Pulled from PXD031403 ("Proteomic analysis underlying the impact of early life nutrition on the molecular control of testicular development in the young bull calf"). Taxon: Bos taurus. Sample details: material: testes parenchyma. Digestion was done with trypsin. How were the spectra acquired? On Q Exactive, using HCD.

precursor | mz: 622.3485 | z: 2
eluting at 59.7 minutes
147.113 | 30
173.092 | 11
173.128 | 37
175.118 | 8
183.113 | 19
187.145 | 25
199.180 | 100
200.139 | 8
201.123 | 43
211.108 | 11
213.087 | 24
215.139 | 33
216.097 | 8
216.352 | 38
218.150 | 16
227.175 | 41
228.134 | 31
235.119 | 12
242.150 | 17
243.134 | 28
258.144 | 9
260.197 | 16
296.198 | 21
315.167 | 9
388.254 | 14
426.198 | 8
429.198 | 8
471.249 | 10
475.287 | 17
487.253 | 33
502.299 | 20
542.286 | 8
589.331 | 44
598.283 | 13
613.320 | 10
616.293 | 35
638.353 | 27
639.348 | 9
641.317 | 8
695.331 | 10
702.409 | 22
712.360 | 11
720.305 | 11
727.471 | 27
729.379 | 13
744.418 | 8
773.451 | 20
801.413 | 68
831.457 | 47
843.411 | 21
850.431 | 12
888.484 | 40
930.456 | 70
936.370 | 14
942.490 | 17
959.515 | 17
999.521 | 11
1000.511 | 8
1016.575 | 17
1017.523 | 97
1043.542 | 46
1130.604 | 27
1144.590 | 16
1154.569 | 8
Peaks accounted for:
y1: 147.113
y3: 388.254
y4: 502.299
y5: 589.331
y6: 702.409
y7: 773.451
y8: 888.484
y9: 1017.523
y10: 1130.604
b2: 227.175
b4: 471.249
b5: 542.286
y2-17: 258.144
y9-18: 999.521
a2: 199.180
internal ISN: 315.167
internal LEDA: 429.198
Peptide: ILEDAISNLQK [99%]
Calculated monoisotopic mass: 1242.6820 Da | Error: +0.4 ppm | From protein: Nesprin-2 (SYNE2, F1MF78) | Protein positions: 2707-2717 | Species: Bos taurus
Probably mixed in: VTIEYYSQLK (2+, m/z 622.33): b2 201.123, y2 260.197, y4 475.287, y5 638.353, y6 801.413, y7 930.456, y8 1043.542, y9 1144.590